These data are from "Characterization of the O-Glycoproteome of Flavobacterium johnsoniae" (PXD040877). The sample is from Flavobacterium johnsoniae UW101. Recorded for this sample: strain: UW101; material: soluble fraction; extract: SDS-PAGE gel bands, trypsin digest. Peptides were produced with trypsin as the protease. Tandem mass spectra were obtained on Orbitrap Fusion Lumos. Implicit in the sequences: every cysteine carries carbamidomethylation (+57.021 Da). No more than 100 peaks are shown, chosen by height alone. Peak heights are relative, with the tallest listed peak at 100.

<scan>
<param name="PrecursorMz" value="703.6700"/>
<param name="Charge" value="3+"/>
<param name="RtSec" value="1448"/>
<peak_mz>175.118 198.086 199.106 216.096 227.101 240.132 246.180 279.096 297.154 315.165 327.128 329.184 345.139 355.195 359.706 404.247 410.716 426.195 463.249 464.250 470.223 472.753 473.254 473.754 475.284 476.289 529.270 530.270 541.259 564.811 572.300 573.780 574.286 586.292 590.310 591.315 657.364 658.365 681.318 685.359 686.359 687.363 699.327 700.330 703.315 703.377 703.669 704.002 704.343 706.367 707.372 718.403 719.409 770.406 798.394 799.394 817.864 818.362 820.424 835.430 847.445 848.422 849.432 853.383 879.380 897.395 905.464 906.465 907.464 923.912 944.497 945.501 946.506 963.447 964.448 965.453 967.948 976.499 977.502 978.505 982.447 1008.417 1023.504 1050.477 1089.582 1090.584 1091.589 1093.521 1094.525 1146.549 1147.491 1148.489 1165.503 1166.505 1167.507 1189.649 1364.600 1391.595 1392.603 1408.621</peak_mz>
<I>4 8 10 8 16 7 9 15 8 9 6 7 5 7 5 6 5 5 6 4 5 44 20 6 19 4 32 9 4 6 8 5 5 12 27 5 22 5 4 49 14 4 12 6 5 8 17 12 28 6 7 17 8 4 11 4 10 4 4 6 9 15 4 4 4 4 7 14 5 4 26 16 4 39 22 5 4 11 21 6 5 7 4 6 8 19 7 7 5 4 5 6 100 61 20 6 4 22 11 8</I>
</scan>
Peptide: GTRVDGVYDSDPEKN[Deamidated]ASAVK, 0.99
Calculated mass: 2108.0022 Da | Intensity explained: 74% | Source protein: Uridylate kinase (pyrH, A5FMF5) | Location: 158-177 | Organism: Flavobacterium johnsoniae | Observed mass: 2107.988 Da | Stretches of unproven order: G1-D5, S17-A18, V19-K20
Annotated peaks:
| m/z | ion |
|---|---|
| 199.106 | internal PE-CO |
| 227.101 | internal PE |
| 246.180 | y2+ |
| 279.096 | internal YD |
| 315.165 | internal KN[Deamidated]A |
| 345.139 | internal N[Deamidated]ASA |
| 355.195 | internal PEK |
| 359.706 | y7++ |
| 404.247 | y4+ |
| 470.223 | internal DPEK |
| 472.753 | y9++ |
| 473.254 | y9++ isotope |
| 473.754 | y9++ 2nd isotope |
| 475.284 | y5+ |
| 476.289 | y5+ isotope |
| 529.270 | b5+ |
| 530.270 | b5+ isotope |
| 541.259 | internal PEKN[Deamidated]A |
| 572.300 | y6-H2O+ |
| 573.780 | y11++ |
| 574.286 | y11++ isotope |
| 586.292 | b6+ |
| 590.310 | y6+ |
| 591.315 | y6+ isotope |
| 657.364 | a7+ |
| 658.365 | a7+ isotope |
| 685.359 | b7+ |
| 686.359 | b7+ isotope |
| 687.363 | b7+ 2nd isotope |
| 703.669 | precursor+++ |
| 704.002 | precursor+++ isotope |
| 704.343 | precursor+++ 2nd isotope |
| 718.403 | y7+ |
| 719.409 | y7+ isotope |
| 817.864 | b15++ |
| 818.362 | b15++ isotope |
| 820.424 | a8+ |
| 847.445 | y8+ |
| 848.422 | b8+ |
| 849.432 | b8+ isotope |
| 853.383 | b16++ |
| 944.497 | y9+ |
| 945.501 | y9+ isotope |
| 946.506 | y9+ 2nd isotope |
| 963.447 | b9+ |
| 964.448 | b9+ isotope |
| 965.453 | b9+ 2nd isotope |
| 1050.477 | b10+ |
| 1146.549 | y11+ |
| 1147.491 | b11-H2O+ |
| 1148.489 | b11-NH3+ |
| 1165.503 | b11+ |
| 1166.505 | b11+ isotope |
| 1167.507 | b11+ 2nd isotope |
| 1391.595 | b13+ |
| 1392.603 | b13+ isotope |